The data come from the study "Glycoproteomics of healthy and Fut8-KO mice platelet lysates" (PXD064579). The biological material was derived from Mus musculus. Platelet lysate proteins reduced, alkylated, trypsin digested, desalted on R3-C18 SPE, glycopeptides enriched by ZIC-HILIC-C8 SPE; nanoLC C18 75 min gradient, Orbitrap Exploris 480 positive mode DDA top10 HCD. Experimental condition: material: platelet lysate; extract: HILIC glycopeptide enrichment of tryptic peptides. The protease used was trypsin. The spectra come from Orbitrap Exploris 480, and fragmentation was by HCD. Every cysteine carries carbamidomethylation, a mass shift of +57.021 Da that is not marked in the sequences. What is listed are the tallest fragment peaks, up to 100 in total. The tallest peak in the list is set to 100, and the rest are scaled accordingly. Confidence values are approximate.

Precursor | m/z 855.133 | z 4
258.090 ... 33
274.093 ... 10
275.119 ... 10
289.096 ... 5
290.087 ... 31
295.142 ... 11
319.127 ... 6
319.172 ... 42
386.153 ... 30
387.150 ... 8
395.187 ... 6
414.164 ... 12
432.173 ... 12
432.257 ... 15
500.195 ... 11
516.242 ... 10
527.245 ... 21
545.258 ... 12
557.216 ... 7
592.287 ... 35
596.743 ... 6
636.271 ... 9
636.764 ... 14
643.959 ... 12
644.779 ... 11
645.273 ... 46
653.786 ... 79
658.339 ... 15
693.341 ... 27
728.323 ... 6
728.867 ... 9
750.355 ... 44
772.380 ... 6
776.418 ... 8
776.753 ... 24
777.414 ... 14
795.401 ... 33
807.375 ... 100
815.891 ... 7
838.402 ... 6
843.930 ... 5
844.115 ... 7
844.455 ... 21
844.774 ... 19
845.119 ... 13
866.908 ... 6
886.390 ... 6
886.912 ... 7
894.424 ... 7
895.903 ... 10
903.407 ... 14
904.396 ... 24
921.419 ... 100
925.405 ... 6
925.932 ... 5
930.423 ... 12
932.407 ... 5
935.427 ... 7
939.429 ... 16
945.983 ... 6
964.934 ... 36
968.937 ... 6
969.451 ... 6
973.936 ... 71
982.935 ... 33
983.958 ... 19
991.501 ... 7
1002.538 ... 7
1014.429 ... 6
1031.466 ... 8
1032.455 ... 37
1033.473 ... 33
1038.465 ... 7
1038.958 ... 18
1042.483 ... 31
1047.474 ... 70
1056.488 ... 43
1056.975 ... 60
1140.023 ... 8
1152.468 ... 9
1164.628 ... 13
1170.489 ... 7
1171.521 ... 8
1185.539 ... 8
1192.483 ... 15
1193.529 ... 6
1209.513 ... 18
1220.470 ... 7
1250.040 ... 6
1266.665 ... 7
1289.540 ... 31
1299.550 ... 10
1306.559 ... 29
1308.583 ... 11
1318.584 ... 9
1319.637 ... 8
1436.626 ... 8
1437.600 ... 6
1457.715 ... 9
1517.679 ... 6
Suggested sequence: NTDTIIHPVAQEHSSCSSFPCQNGGTCISGR [99%]
Elemental formula: C138H217N45O51S3 | Intensity explained: 63% | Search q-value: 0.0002 | Source protein: Multimerin-1 (Mmrn1, B2RPV6) | Position in protein: 1012-1042 | Measured neutral mass: 3416.503 Da | Residues whose order the peaks leave open: N1-T4, P8-E12, C21-Q22, S29-R31
Annotated peaks:
m/z 319.172: y3
m/z 432.257: y4
m/z 592.287: y5
m/z 693.341: y6
m/z 750.355: y7
m/z 807.375: y8
m/z 921.419: y9
m/z 1209.513: y11
m/z 1306.559: y12
m/z 653.786: y12 2+
m/z 432.173: b4
m/z 545.258: b5
m/z 658.339: b6
m/z 795.401: b7
m/z 1319.637: b12
m/z 728.867: b13 2+
m/z 772.380: b14 2+
m/z 815.891: b15 2+
m/z 895.903: b16 2+
m/z 939.429: b17 2+
m/z 982.935: b18 2+
m/z 1056.488: b19 2+
m/z 395.187: y8-H2O 2+
m/z 903.407: y9-H2O
m/z 904.396: y9-NH3
m/z 1031.466: y10-H2O
m/z 1032.455: y10-NH3
m/z 516.242: y10-H2O 2+
m/z 1192.483: y11-NH3
m/z 596.743: y11-NH3 2+
m/z 1289.540: y12-NH3
m/z 644.779: y12-H2O 2+
m/z 645.273: y12-NH3 2+
m/z 1436.626: y13-NH3
m/z 414.164: b4-H2O
m/z 527.245: b5-H2O
m/z 886.912: b16-H2O 2+
m/z 930.423: b17-H2O 2+
m/z 973.936: b18-H2O 2+
m/z 1047.474: b19-H2O 2+
m/z 258.090: int(PC)
m/z 289.096: int(CQ)
m/z 500.195: int(PCQN)
m/z 557.216: int(PCQNG)